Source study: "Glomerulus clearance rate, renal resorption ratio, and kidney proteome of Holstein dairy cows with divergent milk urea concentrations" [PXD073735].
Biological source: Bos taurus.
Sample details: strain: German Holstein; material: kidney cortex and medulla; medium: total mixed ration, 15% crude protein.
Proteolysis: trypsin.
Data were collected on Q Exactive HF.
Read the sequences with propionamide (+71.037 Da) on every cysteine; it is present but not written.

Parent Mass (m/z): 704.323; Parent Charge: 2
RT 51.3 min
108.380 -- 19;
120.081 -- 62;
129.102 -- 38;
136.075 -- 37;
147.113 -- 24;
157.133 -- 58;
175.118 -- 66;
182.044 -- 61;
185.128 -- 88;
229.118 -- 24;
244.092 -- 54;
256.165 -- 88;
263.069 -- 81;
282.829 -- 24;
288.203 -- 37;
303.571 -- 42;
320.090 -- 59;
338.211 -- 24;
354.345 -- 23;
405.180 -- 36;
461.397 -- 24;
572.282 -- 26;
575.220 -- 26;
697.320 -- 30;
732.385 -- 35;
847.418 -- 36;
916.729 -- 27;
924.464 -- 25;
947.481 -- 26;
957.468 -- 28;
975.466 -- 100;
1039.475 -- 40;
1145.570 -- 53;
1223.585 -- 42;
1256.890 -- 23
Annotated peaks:
  175.12 y1 +R
  288.20 y2 +L
  732.39 y6
  847.42 y7 +D
  975.47 y8 +Q
  1145.57 y10 +GI
  263.07 b2 +DM[+15.9949]
  320.09 b3 +G
  957.47 y8-H2O
First choice: DM[+15.9949]GIQDDELSLR, probability 0.99
Calculated mass: 1406.6348 Da
Cleavages seen: 7 of 11
Protein's organism: Bos taurus
Precursor neutral mass: 1406.631 Da
Residues whose order the peaks leave open: D1-M2, D7-S10